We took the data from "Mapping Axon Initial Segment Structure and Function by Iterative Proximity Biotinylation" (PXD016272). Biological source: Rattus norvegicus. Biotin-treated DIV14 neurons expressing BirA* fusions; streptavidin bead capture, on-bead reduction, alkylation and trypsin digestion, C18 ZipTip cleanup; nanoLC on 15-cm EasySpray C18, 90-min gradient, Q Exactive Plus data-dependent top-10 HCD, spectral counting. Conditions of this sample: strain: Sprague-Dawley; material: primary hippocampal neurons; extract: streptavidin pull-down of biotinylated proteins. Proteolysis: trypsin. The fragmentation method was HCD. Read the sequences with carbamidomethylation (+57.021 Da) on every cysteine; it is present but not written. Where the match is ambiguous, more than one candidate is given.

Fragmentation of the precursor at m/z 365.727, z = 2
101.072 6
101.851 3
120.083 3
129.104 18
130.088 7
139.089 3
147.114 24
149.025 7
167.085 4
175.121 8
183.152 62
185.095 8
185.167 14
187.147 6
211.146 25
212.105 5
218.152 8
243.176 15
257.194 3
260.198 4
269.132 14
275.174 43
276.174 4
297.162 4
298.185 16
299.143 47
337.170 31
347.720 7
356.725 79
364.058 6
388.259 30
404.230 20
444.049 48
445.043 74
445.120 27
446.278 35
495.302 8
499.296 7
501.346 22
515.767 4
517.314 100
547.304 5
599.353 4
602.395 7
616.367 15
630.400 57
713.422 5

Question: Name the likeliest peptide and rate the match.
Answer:
#1 QTLLGAK [near certain, 99%]

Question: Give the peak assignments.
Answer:
147.114	y(1)
218.152	y(2)
275.174	y(3)
388.259	y(4)
501.346	y(5)
602.395	y(6)
129.104	y(1)-H2O
130.088	y(1)-NH3
212.105	b(2)-H2O
495.302	b(5)-H2O
101.072	a(1)
356.725	precursor-H2O^2